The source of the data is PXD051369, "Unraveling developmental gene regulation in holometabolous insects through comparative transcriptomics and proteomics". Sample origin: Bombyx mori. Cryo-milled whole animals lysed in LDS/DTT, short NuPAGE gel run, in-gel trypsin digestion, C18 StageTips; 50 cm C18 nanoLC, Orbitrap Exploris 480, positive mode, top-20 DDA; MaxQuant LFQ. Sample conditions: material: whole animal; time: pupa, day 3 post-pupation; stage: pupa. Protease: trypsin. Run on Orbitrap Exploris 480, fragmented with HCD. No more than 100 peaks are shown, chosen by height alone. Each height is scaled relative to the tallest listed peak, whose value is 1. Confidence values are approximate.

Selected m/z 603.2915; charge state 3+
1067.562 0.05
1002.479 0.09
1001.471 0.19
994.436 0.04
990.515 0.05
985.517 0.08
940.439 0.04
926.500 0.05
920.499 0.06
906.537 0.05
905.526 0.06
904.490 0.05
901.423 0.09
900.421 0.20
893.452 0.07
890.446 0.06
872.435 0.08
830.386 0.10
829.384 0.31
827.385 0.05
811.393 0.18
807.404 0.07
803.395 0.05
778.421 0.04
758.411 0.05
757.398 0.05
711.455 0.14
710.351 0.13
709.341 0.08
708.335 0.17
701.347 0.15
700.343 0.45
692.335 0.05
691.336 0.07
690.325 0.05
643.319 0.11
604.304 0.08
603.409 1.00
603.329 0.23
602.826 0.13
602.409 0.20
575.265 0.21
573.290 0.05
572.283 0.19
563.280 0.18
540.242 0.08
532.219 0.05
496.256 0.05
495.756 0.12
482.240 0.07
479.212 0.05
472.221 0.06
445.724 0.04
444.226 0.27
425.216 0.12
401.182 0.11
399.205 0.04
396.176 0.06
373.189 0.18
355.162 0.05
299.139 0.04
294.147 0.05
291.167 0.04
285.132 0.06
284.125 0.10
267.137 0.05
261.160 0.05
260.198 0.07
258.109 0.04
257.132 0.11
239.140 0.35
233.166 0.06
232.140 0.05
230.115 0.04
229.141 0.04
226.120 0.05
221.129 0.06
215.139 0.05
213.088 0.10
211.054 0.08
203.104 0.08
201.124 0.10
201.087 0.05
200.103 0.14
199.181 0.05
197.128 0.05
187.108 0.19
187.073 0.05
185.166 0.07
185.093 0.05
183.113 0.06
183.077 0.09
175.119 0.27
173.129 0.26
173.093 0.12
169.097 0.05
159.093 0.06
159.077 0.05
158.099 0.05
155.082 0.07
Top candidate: AQGPEGPAVTAEGAFSYR (confident, 99%)
Mods: none
Formula: C79H118N22O27
Calculated monoisotopic mass: 1806.8537 Da
Intensity explained: 31%
Bonds covered: 11 of 17
Source protein: Putative cuticle protein (BmorCPR9, C0H6K0)
Protein positions: 144-161
Organism: Bombyx mori
Observed mass: 1806.853 Da
Ions assigned:
ion	m/z
y1	175.119
y3	425.216
y4	572.283
y5	643.319
y6	700.343
y7	829.384
y8	900.421
y9	1001.471
b2	200.103
b6	540.242
b8	708.335
b9	807.404
b2-NH3	183.077
b8-H2O	690.325
b10-H2O	890.446
GPA internal	226.120
AEG internal	258.109
GPE internal	284.125
EGPA internal	355.162
y4 isotope	573.290
y6 isotope	701.347
b8 isotope	709.341
y7 isotope	830.386
y8 isotope	901.423
y9 isotope	1002.479